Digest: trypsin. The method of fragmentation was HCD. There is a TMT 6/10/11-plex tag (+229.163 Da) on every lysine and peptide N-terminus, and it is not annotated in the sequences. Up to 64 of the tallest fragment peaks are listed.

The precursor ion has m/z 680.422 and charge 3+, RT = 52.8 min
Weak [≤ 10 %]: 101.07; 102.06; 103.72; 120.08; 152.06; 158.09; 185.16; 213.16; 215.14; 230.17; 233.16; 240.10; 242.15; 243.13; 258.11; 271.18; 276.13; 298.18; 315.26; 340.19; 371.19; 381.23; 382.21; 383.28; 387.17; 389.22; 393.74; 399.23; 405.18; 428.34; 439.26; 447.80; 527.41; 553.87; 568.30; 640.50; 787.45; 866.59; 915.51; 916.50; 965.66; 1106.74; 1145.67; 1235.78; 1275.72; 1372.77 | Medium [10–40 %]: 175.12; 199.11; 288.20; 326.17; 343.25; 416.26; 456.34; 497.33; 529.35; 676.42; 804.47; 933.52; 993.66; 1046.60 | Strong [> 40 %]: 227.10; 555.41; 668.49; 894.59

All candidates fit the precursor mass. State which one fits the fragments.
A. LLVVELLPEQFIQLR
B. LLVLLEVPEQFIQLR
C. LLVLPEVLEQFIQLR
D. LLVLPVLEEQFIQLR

C, i.e. LLVLPEVLEQFIQLR.

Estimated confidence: 0.99
Marked peaks: 101.07 (imm. Q); 102.06 (imm. E); 120.08 (imm. F); 158.09 (y1-NH3); 175.12 (y1); 185.16 (internal LV-CO); 199.11 (internal PE-CO); 213.16 (internal LV); 215.14 (internal LE-CO); 227.10 (internal PE); 230.17 (intact tag); 240.10 (internal EQ-H2O); 242.15 (internal IQ); 243.13 (internal LE); 258.11 (internal EQ); 271.18 (y2-NH3); 276.13 (internal QF); 288.20 (y2); 315.26 (a1); 326.17 (internal PEV); 340.19 (internal LPE); 343.25 (b1); 371.19 (internal LEQ); 387.17 (internal EQF-H2O); 389.22 (internal QFI); 399.23 (y3-NH3); 405.18 (internal EQF); 416.26 (y3); 428.34 (a2); 439.26 (internal VLPE); 456.34 (b2); 527.41 (a3); 529.35 (y4); 555.41 (b3); 568.30 (internal PEVLE); 640.50 (a4); 668.49 (b4); 676.42 (y5); 787.45 (y6-NH3); 804.47 (y6); 866.59 (a6); 894.59 (b6); 915.51 (y7-H2O); 933.52 (y7); 965.66 (a7); 993.66 (b7); 1046.60 (y8); 1106.74 (b8); 1145.67 (y9); 1235.78 (b9)